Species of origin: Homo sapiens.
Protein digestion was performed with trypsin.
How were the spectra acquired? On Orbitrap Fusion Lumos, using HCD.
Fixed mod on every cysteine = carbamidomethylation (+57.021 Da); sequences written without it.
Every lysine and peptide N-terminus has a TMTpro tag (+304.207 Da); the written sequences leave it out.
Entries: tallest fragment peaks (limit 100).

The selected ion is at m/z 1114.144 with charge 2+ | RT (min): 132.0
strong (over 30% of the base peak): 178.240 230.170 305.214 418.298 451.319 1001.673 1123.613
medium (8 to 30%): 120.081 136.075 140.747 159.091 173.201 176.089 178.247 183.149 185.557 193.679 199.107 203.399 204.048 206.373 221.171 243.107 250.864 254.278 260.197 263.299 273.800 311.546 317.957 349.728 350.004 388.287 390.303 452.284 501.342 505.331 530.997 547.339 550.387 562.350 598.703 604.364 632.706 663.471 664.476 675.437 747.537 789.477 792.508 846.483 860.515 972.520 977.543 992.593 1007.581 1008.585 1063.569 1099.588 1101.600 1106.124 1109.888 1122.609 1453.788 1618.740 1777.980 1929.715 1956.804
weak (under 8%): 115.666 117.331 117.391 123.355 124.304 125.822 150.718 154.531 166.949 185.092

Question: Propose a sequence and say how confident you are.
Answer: LSGLNAFDIAEELVK - 99%

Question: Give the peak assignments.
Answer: 120.081 (F immonium), 305.214 (whole tag), 390.303 (a1), 418.298 (b1), 451.319 (y1), 505.331 (b2), 550.387 (y2), 562.350 (b3), 663.471 (y3), 675.437 (b4), 789.477 (b5), 792.508 (y4), 860.515 (b6), 992.593 (y6), 1007.581 (b7), 1008.585 (b7 iso1), 1122.609 (b8), 1123.613 (b8 iso1)

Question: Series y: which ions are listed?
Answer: y1, y2, y3, y4 and y6.

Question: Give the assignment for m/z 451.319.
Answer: That peak, m/z 451.319, is y1: the last residue (K), charge 1+.

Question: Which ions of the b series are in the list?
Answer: b1, b2, b3, b4, b5, b6, b7 and b8.

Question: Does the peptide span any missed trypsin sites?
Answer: No site was missed.